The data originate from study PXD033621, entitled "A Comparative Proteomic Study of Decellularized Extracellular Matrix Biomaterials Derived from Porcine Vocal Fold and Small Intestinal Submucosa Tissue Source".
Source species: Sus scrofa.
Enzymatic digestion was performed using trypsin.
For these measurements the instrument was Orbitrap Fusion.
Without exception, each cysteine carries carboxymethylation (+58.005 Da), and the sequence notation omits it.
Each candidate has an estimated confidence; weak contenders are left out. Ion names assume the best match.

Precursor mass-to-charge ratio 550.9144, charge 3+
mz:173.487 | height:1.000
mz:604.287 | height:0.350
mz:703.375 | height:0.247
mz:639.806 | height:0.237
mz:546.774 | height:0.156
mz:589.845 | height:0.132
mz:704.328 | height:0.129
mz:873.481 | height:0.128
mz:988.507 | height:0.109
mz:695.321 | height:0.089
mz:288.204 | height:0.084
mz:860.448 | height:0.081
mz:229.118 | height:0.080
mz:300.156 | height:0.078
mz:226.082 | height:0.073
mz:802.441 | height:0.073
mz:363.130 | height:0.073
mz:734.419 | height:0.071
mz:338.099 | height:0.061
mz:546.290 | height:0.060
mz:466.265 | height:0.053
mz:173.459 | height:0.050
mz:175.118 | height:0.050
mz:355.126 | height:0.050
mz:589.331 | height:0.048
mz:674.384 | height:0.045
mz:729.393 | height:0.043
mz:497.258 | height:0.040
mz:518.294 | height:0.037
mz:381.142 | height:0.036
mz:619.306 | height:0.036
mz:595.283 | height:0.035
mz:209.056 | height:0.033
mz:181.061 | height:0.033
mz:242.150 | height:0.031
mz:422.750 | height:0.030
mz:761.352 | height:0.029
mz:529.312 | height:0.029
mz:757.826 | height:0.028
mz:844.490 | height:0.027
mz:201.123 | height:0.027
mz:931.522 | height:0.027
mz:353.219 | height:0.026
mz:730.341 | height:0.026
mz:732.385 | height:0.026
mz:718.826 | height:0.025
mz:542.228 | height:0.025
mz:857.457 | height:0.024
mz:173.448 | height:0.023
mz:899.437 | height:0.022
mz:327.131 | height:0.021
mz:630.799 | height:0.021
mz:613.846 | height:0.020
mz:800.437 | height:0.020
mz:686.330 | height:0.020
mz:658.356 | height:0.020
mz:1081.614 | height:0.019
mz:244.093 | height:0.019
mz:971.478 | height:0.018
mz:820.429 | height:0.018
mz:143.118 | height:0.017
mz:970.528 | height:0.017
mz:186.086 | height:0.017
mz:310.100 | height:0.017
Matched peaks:
- y1+, 175.12
- b2-H2O+, 226.08
- b2+, 244.09
- y2+, 288.20
- b3-H2O+, 355.13
- y7++, 422.75
- y8++, 466.27
- y4+, 546.29
- y9++, 546.77
- y10-H2O++, 595.28
- y10++, 604.29
- y11-H2O++, 630.80
- y11++, 639.81
- y5+, 674.38
- y12-H2O++, 695.32
- y12++, 704.33
- y13++, 761.35
- y7+, 844.49
- y8+, 931.52
Candidate: ENEADCSGLKEELR, probability 99%
Modified residues: only the fixed ones | Theoretical neutral mass: 1649.7203 Da | Explained intensity: 34% | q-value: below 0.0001 | Residues the ladder does not order: G8-L9
Another precursor seems to contribute: GQAAVKQLQAEGLSPR (3+), giving b2+ 186.09, y5+ 529.31, y6+ 658.36, y7+ 729.39, y9+ 970.53